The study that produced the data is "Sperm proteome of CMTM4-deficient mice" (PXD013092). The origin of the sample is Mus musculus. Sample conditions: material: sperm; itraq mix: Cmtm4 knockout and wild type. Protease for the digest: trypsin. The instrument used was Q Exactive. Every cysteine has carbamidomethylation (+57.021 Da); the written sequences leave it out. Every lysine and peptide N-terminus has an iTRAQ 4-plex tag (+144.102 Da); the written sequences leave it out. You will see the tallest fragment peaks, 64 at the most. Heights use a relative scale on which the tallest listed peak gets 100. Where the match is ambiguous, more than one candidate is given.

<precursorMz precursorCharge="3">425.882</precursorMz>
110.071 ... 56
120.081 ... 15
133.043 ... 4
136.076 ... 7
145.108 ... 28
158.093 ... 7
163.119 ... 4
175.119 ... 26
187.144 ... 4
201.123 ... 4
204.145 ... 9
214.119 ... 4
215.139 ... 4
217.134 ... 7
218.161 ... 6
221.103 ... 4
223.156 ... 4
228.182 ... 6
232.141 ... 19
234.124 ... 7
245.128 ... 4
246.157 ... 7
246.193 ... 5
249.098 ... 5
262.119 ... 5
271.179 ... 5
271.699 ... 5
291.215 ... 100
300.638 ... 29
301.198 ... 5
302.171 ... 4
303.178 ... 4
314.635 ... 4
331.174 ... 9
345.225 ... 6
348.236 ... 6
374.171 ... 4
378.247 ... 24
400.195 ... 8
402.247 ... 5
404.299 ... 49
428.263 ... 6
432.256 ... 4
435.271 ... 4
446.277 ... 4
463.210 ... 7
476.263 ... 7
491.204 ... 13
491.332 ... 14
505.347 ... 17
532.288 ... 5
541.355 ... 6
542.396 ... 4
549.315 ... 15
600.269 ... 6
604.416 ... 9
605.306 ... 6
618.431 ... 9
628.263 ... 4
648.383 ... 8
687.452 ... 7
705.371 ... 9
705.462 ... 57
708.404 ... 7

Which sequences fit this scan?
GECHVNFIR, very strong, 99%

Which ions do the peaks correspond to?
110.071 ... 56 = immonium H
120.081 ... 15 = immonium F
133.043 ... 4 = immonium C(cam)
136.076 ... 7 = unknown
145.108 ... 28 = intact tag
158.093 ... 7 = y1-NH3
163.119 ... 4 = unknown
175.119 ... 26 = y1
187.144 ... 4 = unknown
201.123 ... 4 = unknown
204.145 ... 9 = unknown
214.119 ... 4 = unknown
215.139 ... 4 = unknown
217.134 ... 7 = unknown
218.161 ... 6 = unknown
221.103 ... 4 = unknown
223.156 ... 4 = unknown
228.182 ... 6 = unknown
232.141 ... 19 = unknown
234.124 ... 7 = unknown
245.128 ... 4 = unknown
246.157 ... 7 = unknown
246.193 ... 5 = unknown
249.098 ... 5 = unknown
262.119 ... 5 = unknown
271.179 ... 5 = y2-NH3
271.699 ... 5 = unknown
291.215 ... 100 = unknown
300.638 ... 29 = unknown
301.198 ... 5 = unknown
302.171 ... 4 = unknown
303.178 ... 4 = a2
314.635 ... 4 = b4++
331.174 ... 9 = b2
345.225 ... 6 = unknown
348.236 ... 6 = unknown
374.171 ... 4 = unknown
378.247 ... 24 = unknown
400.195 ... 8 = unknown
402.247 ... 5 = unknown
404.299 ... 49 = unknown
428.263 ... 6 = unknown
432.256 ... 4 = unknown
435.271 ... 4 = y3
446.277 ... 4 = unknown
463.210 ... 7 = a3
476.263 ... 7 = unknown
491.204 ... 13 = b3
491.332 ... 14 = unknown
505.347 ... 17 = unknown
532.288 ... 5 = y4-NH3
541.355 ... 6 = unknown
542.396 ... 4 = unknown
549.315 ... 15 = y4
600.269 ... 6 = a4
604.416 ... 9 = unknown
605.306 ... 6 = unknown
618.431 ... 9 = unknown
628.263 ... 4 = b4
648.383 ... 8 = y5
687.452 ... 7 = unknown
705.371 ... 9 = unknown
705.462 ... 57 = unknown
708.404 ... 7 = unknown

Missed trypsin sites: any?
Zero missed sites.

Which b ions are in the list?
b2, b3 and b4.

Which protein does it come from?
Beta-mannosidase (Manba, Q8K2I4), residues 174 to 182.